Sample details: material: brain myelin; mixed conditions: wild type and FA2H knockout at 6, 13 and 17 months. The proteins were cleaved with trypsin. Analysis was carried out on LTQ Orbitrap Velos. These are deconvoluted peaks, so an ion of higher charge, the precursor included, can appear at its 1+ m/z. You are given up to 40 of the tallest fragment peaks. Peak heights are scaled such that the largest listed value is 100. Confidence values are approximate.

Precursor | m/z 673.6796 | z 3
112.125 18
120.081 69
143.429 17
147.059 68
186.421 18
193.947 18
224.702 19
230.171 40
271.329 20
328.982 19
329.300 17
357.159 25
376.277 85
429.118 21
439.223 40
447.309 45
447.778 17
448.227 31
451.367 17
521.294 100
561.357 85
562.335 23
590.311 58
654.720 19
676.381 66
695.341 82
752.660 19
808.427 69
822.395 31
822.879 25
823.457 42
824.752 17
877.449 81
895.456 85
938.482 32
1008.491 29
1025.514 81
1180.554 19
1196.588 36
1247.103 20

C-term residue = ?
Lysine, written K.

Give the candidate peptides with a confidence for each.
(tmt)-GAYC(pam)LSVSDFDNAK(tmt)
Estimated probability: 0.99
Other possibilities: -

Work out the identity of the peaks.
b3 521.294
b6 895.456
y1 376.277
y3 561.357
b4 695.341
y7 1025.514
b6-18 877.449
imm. F 120.081
b5 808.427
y4 676.381
y5 823.457
cleaved tag 230.171
b9 1196.588
y6 938.482
y7-17 1008.491